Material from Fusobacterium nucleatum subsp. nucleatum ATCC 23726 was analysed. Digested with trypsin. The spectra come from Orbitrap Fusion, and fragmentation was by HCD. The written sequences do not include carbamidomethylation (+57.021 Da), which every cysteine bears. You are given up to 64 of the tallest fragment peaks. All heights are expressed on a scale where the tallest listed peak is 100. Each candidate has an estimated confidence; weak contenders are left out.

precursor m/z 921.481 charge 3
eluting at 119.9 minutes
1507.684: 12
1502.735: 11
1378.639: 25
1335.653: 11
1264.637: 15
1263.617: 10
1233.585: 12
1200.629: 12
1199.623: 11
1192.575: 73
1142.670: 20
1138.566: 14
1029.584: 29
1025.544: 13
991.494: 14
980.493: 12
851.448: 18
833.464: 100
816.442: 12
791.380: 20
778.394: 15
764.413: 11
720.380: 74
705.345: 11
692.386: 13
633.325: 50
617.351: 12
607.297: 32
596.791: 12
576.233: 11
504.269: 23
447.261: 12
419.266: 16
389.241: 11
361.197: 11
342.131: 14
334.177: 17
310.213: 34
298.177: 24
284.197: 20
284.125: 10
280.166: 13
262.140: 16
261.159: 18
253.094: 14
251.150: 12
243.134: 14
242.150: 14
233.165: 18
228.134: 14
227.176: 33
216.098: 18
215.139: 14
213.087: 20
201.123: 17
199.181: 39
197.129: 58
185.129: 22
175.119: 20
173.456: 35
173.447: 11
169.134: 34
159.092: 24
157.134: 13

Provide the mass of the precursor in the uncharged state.
2761.421 Da; that is (m/z − 1.00728) times 3.

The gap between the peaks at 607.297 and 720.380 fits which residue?
With a residue mass of 113.084, leucine or isoleucine (L/I) matches the gap of 113.083.

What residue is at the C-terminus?
Lysine (K).

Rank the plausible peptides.
IHGANNIIPVLIEGEPDESFIDELK (0.99)

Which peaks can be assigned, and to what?
251.150: b2 | 284.125: GEP internal | 310.213: IPV internal | 342.131: EPD internal | 361.197: b4-H2O | 389.241: y3 | 504.269: y4 | 576.233: PDESF internal | 596.791: y10 2+ | 607.297: b6 | 617.351: y5 | 692.386: a7 | 720.380: b7 | 764.413: y6 | 816.442: b8-NH3 | 833.464: b8 | 851.448: y7 | 980.493: y8 | 991.494: b19-NH3 2+ | 1029.584: b10 | 1142.670: b11 | 1192.575: y10 | 1378.639: y12 | 1507.684: y13